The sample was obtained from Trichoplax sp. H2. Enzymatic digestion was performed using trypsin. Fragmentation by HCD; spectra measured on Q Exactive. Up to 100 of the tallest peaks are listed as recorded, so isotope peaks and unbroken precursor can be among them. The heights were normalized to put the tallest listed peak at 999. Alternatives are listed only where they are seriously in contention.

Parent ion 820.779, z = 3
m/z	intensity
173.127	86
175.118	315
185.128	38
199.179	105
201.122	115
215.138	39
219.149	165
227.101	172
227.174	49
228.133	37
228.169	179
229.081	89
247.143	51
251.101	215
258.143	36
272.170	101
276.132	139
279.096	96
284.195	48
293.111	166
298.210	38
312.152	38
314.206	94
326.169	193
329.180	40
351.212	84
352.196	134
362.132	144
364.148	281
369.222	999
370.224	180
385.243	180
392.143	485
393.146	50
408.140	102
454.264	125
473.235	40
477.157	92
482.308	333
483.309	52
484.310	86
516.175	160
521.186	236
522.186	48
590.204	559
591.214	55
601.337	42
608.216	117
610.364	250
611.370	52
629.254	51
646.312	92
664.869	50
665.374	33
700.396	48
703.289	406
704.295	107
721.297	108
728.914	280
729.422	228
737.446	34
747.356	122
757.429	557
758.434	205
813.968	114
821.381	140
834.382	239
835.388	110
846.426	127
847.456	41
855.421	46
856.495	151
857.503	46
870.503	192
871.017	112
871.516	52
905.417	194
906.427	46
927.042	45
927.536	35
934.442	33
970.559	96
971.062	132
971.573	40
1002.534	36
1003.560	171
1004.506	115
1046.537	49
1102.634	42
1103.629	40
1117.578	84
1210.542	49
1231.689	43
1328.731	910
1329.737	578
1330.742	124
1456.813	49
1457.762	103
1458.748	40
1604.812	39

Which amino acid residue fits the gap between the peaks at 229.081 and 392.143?
A residue mass of 163.063, that of tyrosine (Y), matches the observed gap of 163.062.

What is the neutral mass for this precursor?
By the relation M = (m/z − 1.00728) × 3, M is 2459.315 Da.

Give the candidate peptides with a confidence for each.
(ac)-ADYESILAVKPEVFVFQLPPR
Assignment confidence: 0.99

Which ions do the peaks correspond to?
[(369.222, "y3"), (1328.731, "y11"), (1329.737, "y11+i"), (590.204, "b5-H2O"), (757.429, "y6"), (392.143, "b3"), (703.289, "b6-H2O"), (482.308, "y4"), (175.118, "y1"), (364.148, "a3"), (728.914, "y12^2"), (610.364, "y5"), (834.382, "b7"), (521.186, "b4"), (729.422, "y12^2+i"), (251.101, "internal DY-CO"), (758.434, "y6+i"), (905.417, "b8"), (326.169, "internal PEV"), (870.503, "y15^2"), (370.224, "y3+i"), (385.243, "internal SILA"), (228.169, "internal VK"), (227.101, "internal PE"), (1003.560, "y8"), (293.111, "internal YE"), (219.149, "internal VF-CO"), (856.495, "y7"), (276.132, "internal FQ"), (352.196, "y3-NH3"), (971.062, "y17^2+i"), (454.264, "internal VKPE"), (1330.742, "y11+2i"), (608.216, "b5"), (201.122, "internal SI"), (813.968, "y14^2"), (835.388, "b7+i"), (721.297, "b6"), (704.295, "b6-H2O+i"), (199.179, "internal IL-CO"), (1457.762, "b13"), (408.140, "internal DYE"), (272.170, "y2"), (970.559, "y17^2"), (279.096, "internal DY"), (314.206, "internal SIL"), (229.081, "b2"), (173.127, "internal SI-CO"), (351.212, "y3-H2O"), (483.309, "y4+i"), (611.370, "y5+i"), (247.143, "internal VF"), (664.869, "y11^2"), (393.146, "b3+i"), (1046.537, "b18^2"), (1456.813, "y12"), (227.174, "internal IL"), (284.195, "internal LAV"), (522.186, "b4+i"), (906.427, "b8+i"), (857.503, "y7+i"), (927.042, "y16^2"), (1231.689, "y10"), (1102.634, "y9"), (1103.629, "y9+i"), (473.235, "internal PEVF"), (1604.812, "b14"), (298.210, "internal ILA"), (185.128, "internal LA"), (927.536, "y16^2+i"), (665.374, "y11^2+i")]

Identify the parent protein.
NECAP PHear domain-containing protein (TRIADDRAFT_57380, B3RZA3, Trichoplax adhaerens), residues 2 to 22.